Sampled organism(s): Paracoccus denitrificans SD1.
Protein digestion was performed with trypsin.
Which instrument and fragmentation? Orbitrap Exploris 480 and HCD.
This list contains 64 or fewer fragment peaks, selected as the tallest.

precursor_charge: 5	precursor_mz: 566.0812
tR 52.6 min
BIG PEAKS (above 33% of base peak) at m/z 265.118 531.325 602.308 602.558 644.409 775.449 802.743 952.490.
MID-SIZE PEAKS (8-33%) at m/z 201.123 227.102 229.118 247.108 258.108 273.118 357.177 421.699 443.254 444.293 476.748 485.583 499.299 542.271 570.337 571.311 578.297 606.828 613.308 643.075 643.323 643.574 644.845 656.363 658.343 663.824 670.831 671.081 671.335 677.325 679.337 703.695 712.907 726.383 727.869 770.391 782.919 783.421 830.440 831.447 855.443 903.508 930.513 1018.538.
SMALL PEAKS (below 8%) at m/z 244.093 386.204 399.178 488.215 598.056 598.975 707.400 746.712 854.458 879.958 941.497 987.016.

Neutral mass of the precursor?
Neutral mass: 2825.370 Da; formula: (m/z − 1.00728) × 5.

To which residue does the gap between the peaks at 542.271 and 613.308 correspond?
Difference 71.037, in line with alanine (A) (residue mass 71.037).

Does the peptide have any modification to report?
Modifications to report: none.

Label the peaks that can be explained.
m/z 542.27: y4
m/z 613.31: y5
m/z 855.44: y7
m/z 952.49: y8
m/z 476.75: y8 2+
m/z 644.85: y11 2+
m/z 782.92: y13 2+
m/z 879.96: y15 2+
m/z 703.70: y18 3+
m/z 746.71: y19 3+
m/z 770.39: y20 3+
m/z 802.74: y21 3+
m/z 258.11: b3
m/z 783.42: y13 2+ isotope

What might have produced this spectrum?
1) GAEYPAEHNVGHLYHAKPELAGFYR [99%]
Further peaks fit a co-eluting peptide: IDQMISGIVR (2+, m/z 566.31): b2 229.12, b3 357.18, y4 444.29, b4 488.22, y5 531.33, y6 644.41, y7 775.45, y8 903.51, y9 1018.54